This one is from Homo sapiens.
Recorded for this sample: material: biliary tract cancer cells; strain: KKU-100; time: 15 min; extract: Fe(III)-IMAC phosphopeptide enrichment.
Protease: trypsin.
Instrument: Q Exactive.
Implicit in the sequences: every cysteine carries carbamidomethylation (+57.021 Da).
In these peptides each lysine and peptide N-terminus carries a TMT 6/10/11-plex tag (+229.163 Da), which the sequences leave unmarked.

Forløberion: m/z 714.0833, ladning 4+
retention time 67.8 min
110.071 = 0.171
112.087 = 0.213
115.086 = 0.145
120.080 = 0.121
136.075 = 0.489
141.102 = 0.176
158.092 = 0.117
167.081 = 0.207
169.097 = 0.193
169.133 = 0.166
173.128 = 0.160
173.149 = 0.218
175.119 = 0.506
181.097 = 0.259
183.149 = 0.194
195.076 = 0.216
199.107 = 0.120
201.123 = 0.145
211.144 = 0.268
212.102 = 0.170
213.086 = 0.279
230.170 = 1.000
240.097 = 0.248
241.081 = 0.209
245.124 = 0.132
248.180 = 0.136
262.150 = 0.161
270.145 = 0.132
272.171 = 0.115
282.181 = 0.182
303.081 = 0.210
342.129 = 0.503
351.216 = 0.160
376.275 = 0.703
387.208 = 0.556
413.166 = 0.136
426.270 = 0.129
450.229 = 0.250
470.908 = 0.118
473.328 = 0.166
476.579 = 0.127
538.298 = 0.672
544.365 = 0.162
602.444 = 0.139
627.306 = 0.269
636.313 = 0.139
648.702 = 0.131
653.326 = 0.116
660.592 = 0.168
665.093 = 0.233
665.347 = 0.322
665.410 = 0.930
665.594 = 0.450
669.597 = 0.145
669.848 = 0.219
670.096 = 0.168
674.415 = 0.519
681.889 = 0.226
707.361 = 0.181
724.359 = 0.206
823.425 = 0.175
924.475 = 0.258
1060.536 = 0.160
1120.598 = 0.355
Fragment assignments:
| m/z | ion |
|---|---|
| 175.119 | y(1) |
| 262.150 | y(2) |
| 538.298 | y(4) |
| 653.326 | y(5) |
| 724.359 | y(6) |
| 823.425 | y(7) |
| 924.475 | y(8) |
| 1120.598 | y(10) |
| 387.208 | b(5)(2+) |
| 158.092 | y(1)-NH3 |
| 245.124 | y(2)-NH3 |
| 450.229 | b(7)-H3PO4(2+) |
| 112.087 | imm(R-NH3) |
| 136.075 | imm(Y) |
| 230.170 | intact tag |
Shortlist:
* GNRTDGS(+79.97)IS(+79.97)GDRQPVTVADYISR	0.75
* GNRT(+79.97)DGSIS(+79.97)GDRQPVTVADYISR	0.10
* something unlisted	0.15
Source protein: RNA-binding protein FXR2 (FXR2, P51116)